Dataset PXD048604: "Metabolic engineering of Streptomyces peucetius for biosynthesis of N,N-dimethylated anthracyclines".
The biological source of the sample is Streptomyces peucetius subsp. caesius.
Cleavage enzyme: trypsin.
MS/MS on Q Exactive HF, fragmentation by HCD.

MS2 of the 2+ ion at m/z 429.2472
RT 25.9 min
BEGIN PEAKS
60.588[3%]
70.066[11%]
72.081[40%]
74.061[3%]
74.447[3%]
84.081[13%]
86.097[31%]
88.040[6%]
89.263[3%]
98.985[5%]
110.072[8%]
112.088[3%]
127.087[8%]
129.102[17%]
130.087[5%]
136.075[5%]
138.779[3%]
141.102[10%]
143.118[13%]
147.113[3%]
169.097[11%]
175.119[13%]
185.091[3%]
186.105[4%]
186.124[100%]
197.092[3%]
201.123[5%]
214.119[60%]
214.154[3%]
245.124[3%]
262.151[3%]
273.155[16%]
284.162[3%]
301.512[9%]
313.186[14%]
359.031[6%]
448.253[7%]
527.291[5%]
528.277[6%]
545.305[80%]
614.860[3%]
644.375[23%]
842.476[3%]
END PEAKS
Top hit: NVVPSVSR
P(correct): 99%
Other possibilities: none in contention
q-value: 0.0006
Species: Streptomyces peucetius
Observed mass: 856.480 Da
Order not shown by the fragments: N1-V2, S5-V6
Marked peaks: 70.066 (P immonium), 72.081 (V immonium), 112.088 (R-NH3 immonium), 175.119 (y1), 185.091 (internal PS), 186.124 (a2), 197.092 (b2-NH3), 214.119 (b2), 245.124 (y2-NH3), 262.151 (y2), 273.155 (y5++), 284.162 (internal VPS), 313.186 (b3), 448.253 (y4), 527.291 (y5-H2O), 528.277 (y5-NH3), 545.305 (y5), 644.375 (y6)